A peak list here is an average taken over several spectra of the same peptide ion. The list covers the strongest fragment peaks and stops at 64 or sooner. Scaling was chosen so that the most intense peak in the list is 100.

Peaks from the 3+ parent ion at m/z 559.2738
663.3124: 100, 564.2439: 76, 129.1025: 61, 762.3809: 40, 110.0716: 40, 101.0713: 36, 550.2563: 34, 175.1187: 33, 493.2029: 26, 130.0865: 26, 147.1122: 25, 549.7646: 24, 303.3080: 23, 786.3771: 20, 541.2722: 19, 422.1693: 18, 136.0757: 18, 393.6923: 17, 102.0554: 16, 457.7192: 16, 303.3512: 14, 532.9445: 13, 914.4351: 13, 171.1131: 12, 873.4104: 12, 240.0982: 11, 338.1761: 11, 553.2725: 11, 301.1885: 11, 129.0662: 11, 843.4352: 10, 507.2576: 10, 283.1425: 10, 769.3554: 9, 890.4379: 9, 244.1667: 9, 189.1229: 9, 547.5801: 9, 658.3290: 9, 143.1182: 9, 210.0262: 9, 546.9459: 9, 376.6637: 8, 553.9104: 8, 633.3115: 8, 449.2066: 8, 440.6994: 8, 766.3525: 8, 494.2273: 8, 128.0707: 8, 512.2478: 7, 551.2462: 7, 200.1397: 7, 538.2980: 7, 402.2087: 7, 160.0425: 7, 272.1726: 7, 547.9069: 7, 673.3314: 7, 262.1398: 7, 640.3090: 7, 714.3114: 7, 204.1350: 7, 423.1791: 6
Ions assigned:
ion	m/z
imm Q	101.0713
imm E	102.0554
y1-H2O	129.1025
y1-NH3	130.0865
internal VA-CO	143.1182
y1	147.1122
internal VA	171.1131
y2	262.1398
a3	272.1726
b3-NH3	283.1425
b7^2	393.6923
y3	422.1693
y3 M+1	423.1791
b8-NH3^2	449.2066
b8^2	457.7192
y4	493.2029
b9^2	507.2576
b5-NH3	512.2478
precursor-H2O^3	553.2725
y5	564.2439
b6-H2O	640.3090
y6	663.3124
y7	762.3809
b7-NH3	769.3554
b7	786.3771
y8-NH3	873.4104
y8	890.4379
b8	914.4351
Call: NGKTQEQQVVAAC[Carbamidomethyl]DK
How sure: secure
Modified residues: carbamidomethylation on C13; Theoretical neutral mass: 1674.7995 Da; Share of listed intensity explained: 58%; Bonds covered: 8 of 14; Protein match: Transaldolase A (talA, P0A867)

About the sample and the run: The sample was prepared from Escherichia coli. Tandem mass spectra were obtained by HCD.